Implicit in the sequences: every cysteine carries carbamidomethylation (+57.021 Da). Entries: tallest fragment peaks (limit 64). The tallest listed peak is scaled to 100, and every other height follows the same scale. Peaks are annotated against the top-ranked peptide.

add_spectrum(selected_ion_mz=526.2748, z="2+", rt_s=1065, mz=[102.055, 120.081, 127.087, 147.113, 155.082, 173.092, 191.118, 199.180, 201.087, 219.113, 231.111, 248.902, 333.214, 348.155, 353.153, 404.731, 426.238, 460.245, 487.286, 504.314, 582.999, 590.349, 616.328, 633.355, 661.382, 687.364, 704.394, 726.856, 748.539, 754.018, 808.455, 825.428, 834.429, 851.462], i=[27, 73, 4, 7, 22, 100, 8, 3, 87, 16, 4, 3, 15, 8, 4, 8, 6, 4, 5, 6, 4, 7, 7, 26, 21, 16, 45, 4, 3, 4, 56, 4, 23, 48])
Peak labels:
  147.113 y(1) +K
  333.214 y(3) +SV
  504.314 y(4) +K(carb)
  633.355 y(5) +E
  704.394 y(6) +A
  851.462 y(7) +F
  426.238 y(7)^2
  201.087 b(2) +AE
  348.155 b(3) +F
  487.286 y(4)-17
  616.328 y(5)-17
  687.364 y(6)-17
  834.429 y(7)-17
  173.092 a(2)
  191.118 int FA-28
  219.113 int FA
  102.055 immonium E
  120.081 immonium F
Sequences that fit:
1. AEFAEK(carb)SVK, fairly confident
Mods: carbamylation on K6
Precursor error: +0.4 ppm
Cleavages seen: 6 of 8
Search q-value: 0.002
Residues whose order the peaks leave open: A1-E2, S7-V8

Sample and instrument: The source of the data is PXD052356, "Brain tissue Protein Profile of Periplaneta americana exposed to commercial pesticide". The sample was taken from Periplaneta americana. Proteome of brain tissue from American cockroaches killed by exposure to a commercial pesticide (Laxman Rekha) was profiled to identify proteins expressed under pesticide stress. A single pooled brain lysate from treated insects was analysed. Sample details: material: brain tissue; treatment: commercial pesticide (Laxman Rekha). The peptides result from digestion with trypsin. For these measurements the instrument was Q Exactive and fragmentation was done by HCD.